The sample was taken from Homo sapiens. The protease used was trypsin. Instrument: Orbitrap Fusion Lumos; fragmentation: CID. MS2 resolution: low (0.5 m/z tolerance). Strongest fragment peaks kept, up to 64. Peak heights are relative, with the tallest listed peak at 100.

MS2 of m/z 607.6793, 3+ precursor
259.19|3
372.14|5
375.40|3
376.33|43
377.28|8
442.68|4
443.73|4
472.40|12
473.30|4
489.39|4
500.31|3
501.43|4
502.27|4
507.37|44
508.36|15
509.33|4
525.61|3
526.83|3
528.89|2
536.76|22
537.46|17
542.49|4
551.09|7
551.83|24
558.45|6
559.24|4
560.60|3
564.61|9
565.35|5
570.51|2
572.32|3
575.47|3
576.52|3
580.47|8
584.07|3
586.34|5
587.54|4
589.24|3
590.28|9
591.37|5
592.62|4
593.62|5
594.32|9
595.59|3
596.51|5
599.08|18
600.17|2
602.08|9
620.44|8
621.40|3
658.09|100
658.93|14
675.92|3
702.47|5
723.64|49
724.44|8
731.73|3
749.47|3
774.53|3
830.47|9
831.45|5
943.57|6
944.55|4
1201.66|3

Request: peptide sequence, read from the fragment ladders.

The precursor ion (m/z 607.6793, charge 3+) has a neutral mass of 1820.016 Da.

y ladder as read from the C-terminus, with water plus a proton (19.018) as the base:
y1 376.33: +357.31 = K(+229.16)
y2 507.37: +131.04 = M
y3 620.44: +113.07 = L/I
y4 749.47: +129.03 = E
Final y -> MH+: 1071.55 = a gap (residues unknown)

b series read N-terminus first; origin at a proton (1.007):
b ion 702.47: +701.46 = a gap (could be D + K(+229.16), after taking off the terminal +229.16, in either order)
b ion 830.47: +128.00 = Q
b ion 943.57: +113.10 = L/I
b ion 1201.66: +258.09 = a mass that would fit E + E
End of the b ladder to MH+ - H2O: 601.35 = a gap (residues unknown)

Given the precursor mass, the b ion at 943.57 and the y ion at 749.47 break bonds that are 128.99 apart: E

That gives (701.46 Da)QLEELMK[TMT6plex]; these steps do not settle the rest. Mass does not tell L from I, so L stands for either.

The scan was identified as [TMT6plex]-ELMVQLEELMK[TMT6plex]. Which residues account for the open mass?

701.46 = [TMT6plex]-ELMV (calculated 701.398)
Calculated mass 1820.019 Da; observed 1820.016 Da.

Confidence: 99%
Identified fragments:
658.09 b9++
723.64 b10++
507.37 y2
376.33 y1
536.76 b7++
508.36 y2 13C
472.40 b2 or b6++
830.47 b5
377.28 y1 13C
620.44 y3
943.57 b6
702.47 b4
831.45 b5 13C
944.55 b6 13C
489.39 y2-H2O
749.47 y4
575.47 a3
560.60 y7++
621.40 y3 13C
1201.66 b8